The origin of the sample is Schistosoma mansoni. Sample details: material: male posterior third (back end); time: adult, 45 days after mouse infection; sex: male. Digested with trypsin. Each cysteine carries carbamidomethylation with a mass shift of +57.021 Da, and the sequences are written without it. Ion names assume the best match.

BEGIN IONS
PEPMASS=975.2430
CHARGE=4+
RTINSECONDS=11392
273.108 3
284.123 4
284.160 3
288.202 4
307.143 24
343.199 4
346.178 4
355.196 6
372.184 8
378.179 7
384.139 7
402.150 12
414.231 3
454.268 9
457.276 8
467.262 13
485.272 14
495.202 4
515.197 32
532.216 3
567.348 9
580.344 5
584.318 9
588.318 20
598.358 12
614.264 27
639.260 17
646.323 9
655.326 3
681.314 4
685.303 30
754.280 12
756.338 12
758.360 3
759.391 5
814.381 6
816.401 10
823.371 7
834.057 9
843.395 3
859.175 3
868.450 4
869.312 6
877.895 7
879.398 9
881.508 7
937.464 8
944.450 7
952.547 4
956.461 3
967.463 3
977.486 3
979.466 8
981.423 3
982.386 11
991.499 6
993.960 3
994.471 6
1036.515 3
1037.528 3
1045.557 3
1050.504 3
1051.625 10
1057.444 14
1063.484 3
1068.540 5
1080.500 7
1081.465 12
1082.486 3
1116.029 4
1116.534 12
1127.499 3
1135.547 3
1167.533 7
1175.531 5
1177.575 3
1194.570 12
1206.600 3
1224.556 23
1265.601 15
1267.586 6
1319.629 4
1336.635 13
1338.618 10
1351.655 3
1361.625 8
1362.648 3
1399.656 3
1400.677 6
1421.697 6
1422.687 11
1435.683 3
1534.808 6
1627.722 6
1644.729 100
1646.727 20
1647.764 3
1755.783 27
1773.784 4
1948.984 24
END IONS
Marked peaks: 307.14 y2 +CK, 378.18 y3 +A, 588.32 y5 +PL, 759.39 y7 +GN, 816.40 y8 +G, 979.47 y9 +Y, 1080.50 y10 +T, 1167.53 y11 +S, 1224.56 y12 +G, 1361.63 y13 +H, 681.31 y13²⁺, 1644.73 y16 +PGE, 993.96 y19²⁺ +TIQ, 1050.50 y20²⁺ +L, 485.27 b6, 598.36 b7 +L, 881.51 b10 +PVS, 952.55 b11 +A, 1051.63 b12 +V, 1063.48 y10-NH3, 1627.72 y16-NH3, 1755.78 y17-NH3, 877.90 y17-H2O²⁺, 1265.60 y24-H2O²⁺, 467.26 b6-H2O, 580.34 b7-H2O, 1534.81 b17-H2O, 457.28 a6, 284.12 internal PGE, 284.16 internal PVS, 343.20 internal TIQ, 355.20 internal PVSA, 454.27 internal PVSAV, 567.35 internal PVSAVL
Peptide call: ALSGGVLPVSAVLADDSVM[+15.9949]LTIQPGEHGSTYGGNPLACK
Confidence: probable
Lower-ranked matches: -
PTMs: oxidation on M19 | Molecular formula: C168H273N45O57S2 | Monoisotopic mass: 3896.9288 Da | Explained intensity: 44% | Cleavages seen: 18 of 38 | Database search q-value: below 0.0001 | Residues whose order the peaks leave open: A1-V6, P8-S10, L13-M19, T21-Q23, P24-E26, G33-N34, P35-L36, C38-K39